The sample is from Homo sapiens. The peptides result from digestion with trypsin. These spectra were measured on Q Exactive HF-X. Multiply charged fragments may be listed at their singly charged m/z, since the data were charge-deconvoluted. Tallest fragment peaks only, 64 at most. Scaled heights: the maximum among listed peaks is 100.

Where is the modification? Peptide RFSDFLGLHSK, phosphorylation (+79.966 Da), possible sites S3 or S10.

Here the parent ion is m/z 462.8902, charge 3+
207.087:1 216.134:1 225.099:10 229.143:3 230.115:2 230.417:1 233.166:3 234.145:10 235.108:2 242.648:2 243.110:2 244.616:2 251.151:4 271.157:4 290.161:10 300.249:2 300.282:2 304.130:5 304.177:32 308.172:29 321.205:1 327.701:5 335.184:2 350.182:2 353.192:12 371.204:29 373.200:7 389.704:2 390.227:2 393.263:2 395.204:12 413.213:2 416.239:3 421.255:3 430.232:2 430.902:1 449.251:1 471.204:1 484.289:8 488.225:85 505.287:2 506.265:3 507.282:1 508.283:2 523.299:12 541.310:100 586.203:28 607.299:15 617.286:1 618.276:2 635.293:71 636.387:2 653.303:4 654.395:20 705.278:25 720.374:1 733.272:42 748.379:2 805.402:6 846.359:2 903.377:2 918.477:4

The modification is assigned to S3: RFS(ph)DFLGLHSK. Ion(s) y3 at 371.204, y5 at 541.310 and b5 at 733.272: match for S3, no match for S10.

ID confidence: very high
Marked peaks:
234.145 → y2
371.204 → y3
484.289 → y4
242.648 → y4++
541.310 → y5
271.157 → y5++
654.395 → y6
327.701 → y6++
304.177 → b2
586.203 → b4
733.272 → b5
846.359 → b6
903.377 → b7
216.134 → y2-H2O
353.192 → y3-H2O
523.299 → y5-H2O
636.387 → y6-H2O
373.200 → b3-H3PO4
488.225 → b4-H3PO4
244.616 → b4-H3PO4++
635.293 → b5-H3PO4
748.379 → b6-H3PO4
805.402 → b7-H3PO4
918.477 → b8-H3PO4
705.278 → a5
430.232 → precursor-H3PO4+++
207.087 → internal HS-H2O
225.099 → internal HS
251.151 → internal LH
308.172 → internal GLH
395.204 → internal GLHS
421.255 → internal LGLH